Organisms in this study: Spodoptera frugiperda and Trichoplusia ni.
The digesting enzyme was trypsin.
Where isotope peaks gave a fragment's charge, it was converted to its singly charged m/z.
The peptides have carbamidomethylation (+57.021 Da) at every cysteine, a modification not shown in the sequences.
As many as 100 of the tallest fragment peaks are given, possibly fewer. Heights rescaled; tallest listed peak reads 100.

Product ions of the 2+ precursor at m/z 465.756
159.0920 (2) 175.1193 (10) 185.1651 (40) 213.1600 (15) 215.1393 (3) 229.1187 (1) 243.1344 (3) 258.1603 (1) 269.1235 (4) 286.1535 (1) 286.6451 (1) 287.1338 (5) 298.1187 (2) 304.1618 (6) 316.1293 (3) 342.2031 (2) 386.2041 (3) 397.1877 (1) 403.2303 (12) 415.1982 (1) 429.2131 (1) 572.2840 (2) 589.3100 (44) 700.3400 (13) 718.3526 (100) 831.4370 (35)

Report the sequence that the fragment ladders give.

The precursor, m/z 465.756 with charge state 2+, has neutral mass 929.497 Da.

y ions read from the C-terminal end; the starting point is water plus a proton (19.018):
y1 175.1193: +156.1015 = R
y2 304.1618: +129.0425 = E
y3 403.2303: +99.0685 = V
y4 589.3100: +186.0797 = W
y5 718.3526: +129.0426 = E
y6 831.4370: +113.0844 = L/I
Gap from the last y ion to MH+: 99.07 = V

Beginning at a proton (1.007), read the b ions from the N-terminus:
b2 213.1600: +212.1527 = maybe L/I + V; order not shown
b3 342.2031: +129.0431 = E

Peptide match VLEWVER; calc. mass 929.497 Da. The ladders do not distinguish L from I.

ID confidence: firm
Assigned peaks: 159.09 (immonium W) | 175.12 (y1+) | 185.17 (a2+) | 213.16 (b2+) | 215.14 (int LE-CO) | 229.12 (int VE) | 243.13 (int LE) | 286.15 (y2-H2O+) | 286.65 (y4-NH3++) | 287.13 (y2-NH3+) | 298.12 (int EW-H2O) | 304.16 (y2+) | 316.13 (int EW) | 342.20 (b3+) | 386.20 (y3-NH3+) | 397.19 (int EWV-H2O) | 403.23 (y3+) | 415.20 (int EWV) | 429.21 (int LEW) | 572.28 (y4-NH3+) | 589.31 (y4+) | 700.34 (y5-H2O+) | 718.35 (y5+) | 831.44 (y6+)